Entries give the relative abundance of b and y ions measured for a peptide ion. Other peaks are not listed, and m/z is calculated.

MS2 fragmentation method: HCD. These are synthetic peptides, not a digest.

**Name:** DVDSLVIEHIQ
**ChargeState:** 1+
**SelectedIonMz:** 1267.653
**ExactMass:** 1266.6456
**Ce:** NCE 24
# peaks
260.16 ... 1 y2 / 397.22 ... 44 y3 / 417.16 ... 1 b4 /
526.26 ... 30 y4 / 530.25 ... 5 b5 / 629.31 ... 11 b6 /
639.35 ... 23 y5 / 738.41 ... 8 y6 / 742.40 ... 7 b7 /
851.50 ... 2 y7 / 871.44 ... 9 b8 / 938.53 ... 15 y8 /
1008.50 ... 53 b9 / 1053.56 ... 3 y9 / 1121.58 ... 100 b10 /
1152.63 ... 4 y10

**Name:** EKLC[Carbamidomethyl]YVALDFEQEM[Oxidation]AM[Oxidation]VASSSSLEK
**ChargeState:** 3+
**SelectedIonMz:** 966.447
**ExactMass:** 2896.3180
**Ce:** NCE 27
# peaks
147.11 ... 9 y1 / 258.14 ... 7 b2 / 276.16 ... 7 y2 /
476.27 ... 16 y4 / 531.26 ... 8 b4 / 563.30 ... 20 y5 /
636.79 ... 5 y12^2 / 650.34 ... 28 y6 / 694.32 ... 7 b5 /
737.37 ... 64 y7 / 793.39 ... 19 b6 / 808.40 ... 100 y8 /
864.43 ... 17 b7 / 907.47 ... 60 y9 / 922.42 ... 7 b15^2 /
977.51 ... 32 b8 / 1054.51 ... 33 y10 / 1092.54 ... 30 b9 /
1125.55 ... 58 y11 / 1239.61 ... 19 b10 / 1272.58 ... 27 y12 /
1368.65 ... 17 b11 / 1401.62 ... 18 y13 / 1496.71 ... 6 b12

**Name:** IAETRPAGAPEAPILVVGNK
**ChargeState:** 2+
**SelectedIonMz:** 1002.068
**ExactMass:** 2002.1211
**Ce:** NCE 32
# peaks
147.11 ... 15 y1 / 185.13 ... 6 b2 / 261.16 ... 39 y2 /
314.17 ... 4 b3 / 318.18 ... 94 y3 / 415.22 ... 2 b4 /
417.25 ... 98 y4 / 482.76 ... 2 b10^2 / 516.31 ... 38 y5 /
547.29 ... 16 b11^2 / 571.32 ... 28 b5 / 582.80 ... 64 b12^2 /
629.40 ... 26 y6 / 631.33 ... 77 b13^2 / 687.87 ... 54 b14^2 /
716.91 ... 2 y15^2 / 739.41 ... 8 b7 / 742.48 ... 2 y7 /
744.41 ... 46 b15^2 / 793.95 ... 19 b16^2 / 796.43 ... 5 b8 /
839.53 ... 24 y8 / 843.48 ... 3 b17^2 / 845.49 ... 32 y17^2 /
867.47 ... 45 b9 / 910.01 ... 3 y18^2 / 910.57 ... 10 y9 /
945.53 ... 4 y19^2 / 964.52 ... 2 b10 / 1093.56 ... 38 b11 /
1136.67 ... 19 y11 / 1164.60 ... 100 b12 / 1207.70 ... 2 y12 /
1261.65 ... 5 b13 / 1264.73 ... 3 y13 / 1374.74 ... 34 b14 /
1432.82 ... 13 y15 / 1487.82 ... 34 b15 / 1586.89 ... 37 b16 /
1588.92 ... 10 y16 / 1685.96 ... 25 b17 / 1742.98 ... 9 b18 /
1857.02 ... 3 b19

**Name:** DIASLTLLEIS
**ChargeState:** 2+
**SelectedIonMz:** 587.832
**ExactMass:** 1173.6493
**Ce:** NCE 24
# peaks
106.05 ... 35 y1 / 219.13 ... 100 y2 / 229.12 ... 98 b2 /
300.16 ... 73 b3 / 714.40 ... 35 b7 / 827.49 ... 43 b8 /
956.53 ... 77 b9

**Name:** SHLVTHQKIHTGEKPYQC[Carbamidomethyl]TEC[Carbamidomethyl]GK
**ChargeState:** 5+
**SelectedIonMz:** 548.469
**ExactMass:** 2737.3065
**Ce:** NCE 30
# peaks
147.11 ... 34 y1 / 204.13 ... 23 y2 / 225.10 ... 100 b2 /
338.18 ... 43 b3 / 364.16 ... 34 y3 / 394.56 ... 22 b10^3 /
490.26 ... 14 b13^3 / 493.21 ... 20 y4 / 591.33 ... 19 b10^2 /
594.26 ... 33 y5 / 603.27 ... 12 y15^3 / 635.78 ... 19 y10^2 /
645.97 ... 94 y16^3 / 688.66 ... 16 y17^3 / 728.81 ... 34 y12^2 /
734.35 ... 19 y18^3 / 754.29 ... 51 y6 / 768.03 ... 14 y19^3 /
779.34 ... 32 y13^2 / 792.39 ... 11 b20^3 / 882.34 ... 17 y7 /
1142.46 ... 12 y9

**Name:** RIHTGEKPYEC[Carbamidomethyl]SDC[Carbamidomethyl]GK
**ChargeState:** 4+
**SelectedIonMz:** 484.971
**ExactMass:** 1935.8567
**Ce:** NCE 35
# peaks
147.11 ... 52 y1 / 204.13 ... 64 b3^2 / 204.13 ... 64 y2 /
270.19 ... 40 b2 / 364.16 ... 100 y3 / 407.25 ... 62 b3 /
457.89 ... 20 b11^3 / 566.22 ... 71 y5 / 606.31 ... 23 b10^2 /
622.26 ... 21 y10^2 / 694.36 ... 25 b6 / 715.29 ... 17 y12^2 /
726.25 ... 40 y6 / 787.36 ... 16 b13^2 / 855.30 ... 30 y7 /
1115.41 ... 32 y9

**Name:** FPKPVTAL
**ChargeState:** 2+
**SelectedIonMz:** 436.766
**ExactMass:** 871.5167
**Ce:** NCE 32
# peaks
132.10 ... 100 y1 / 203.14 ... 36 y2 / 245.13 ... 10 b2 /
304.19 ... 6 y3 / 363.23 ... 12 y7^2 / 373.22 ... 20 b3 /
500.31 ... 17 y5 / 569.34 ... 18 b5 / 628.40 ... 12 y6 /
670.39 ... 31 b6 / 725.46 ... 19 y7 / 741.43 ... 29 b7

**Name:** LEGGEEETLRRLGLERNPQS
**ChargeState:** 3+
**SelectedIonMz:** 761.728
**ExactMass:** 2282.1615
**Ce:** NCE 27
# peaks
243.13 ... 100 b2 / 300.16 ... 34 b3 / 331.16 ... 37 y3 /
635.82 ... 47 b11^2 / 770.44 ... 49 y13^2 / 841.94 ... 22 b15^2 /
899.48 ... 28 y15^2 / 977.01 ... 32 b17^2 / 1013.54 ... 54 y9 /
1021.02 ... 83 y18^2 / 1085.55 ... 22 y19^2

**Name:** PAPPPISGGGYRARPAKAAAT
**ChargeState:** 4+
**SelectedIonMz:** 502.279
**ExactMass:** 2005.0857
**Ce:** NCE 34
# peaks
120.07 ... 27 y1 / 169.10 ... 37 b2 / 191.10 ... 4 y2 /
266.15 ... 3 b3 / 363.20 ... 6 b4 / 460.26 ... 27 b5 /
478.59 ... 5 y15^3 / 516.29 ... 5 y16^3 / 532.31 ... 10 y6 /
548.64 ... 61 y17^3 / 580.99 ... 100 y18^3 / 582.33 ... 3 b18^3 /
613.34 ... 20 y19^3 / 629.36 ... 2 y7 / 645.36 ... 1 y13^2 /
673.87 ... 6 y14^2 / 717.38 ... 33 y15^2 / 717.39 ... 33 b8 /
773.93 ... 13 y16^2 / 774.41 ... 11 b9 / 822.45 ... 53 y17^2 /
870.98 ... 26 y18^2